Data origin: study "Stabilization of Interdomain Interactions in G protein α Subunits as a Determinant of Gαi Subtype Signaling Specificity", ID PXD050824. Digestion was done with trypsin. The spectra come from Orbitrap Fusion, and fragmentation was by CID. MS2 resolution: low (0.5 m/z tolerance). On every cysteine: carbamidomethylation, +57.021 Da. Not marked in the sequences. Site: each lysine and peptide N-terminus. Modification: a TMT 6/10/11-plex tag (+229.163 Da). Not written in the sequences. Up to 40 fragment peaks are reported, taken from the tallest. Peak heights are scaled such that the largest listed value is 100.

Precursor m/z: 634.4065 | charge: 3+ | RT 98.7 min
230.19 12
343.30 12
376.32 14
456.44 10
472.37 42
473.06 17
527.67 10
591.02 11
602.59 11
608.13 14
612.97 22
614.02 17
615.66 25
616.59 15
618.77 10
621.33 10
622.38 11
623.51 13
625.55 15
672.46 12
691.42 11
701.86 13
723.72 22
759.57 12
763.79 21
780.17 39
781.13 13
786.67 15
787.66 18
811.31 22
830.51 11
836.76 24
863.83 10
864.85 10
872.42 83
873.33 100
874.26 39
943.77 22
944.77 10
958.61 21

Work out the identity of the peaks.
y1 at 376.32, y4 at 943.77, y4^2 at 472.37, y7^2 at 615.66, y9^2 at 723.72, y10^2 at 780.17, b1 at 343.30, b2 at 456.44, b4 at 672.46, b5 at 759.57, b6 at 830.51, b7 at 958.61, b10^2 at 763.79, y4+i at 944.77

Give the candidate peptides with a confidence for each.
LLSESAQPLKK
Certainty: 0.99

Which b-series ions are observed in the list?
b1, b2, b4, b5, b6, b7 and b10.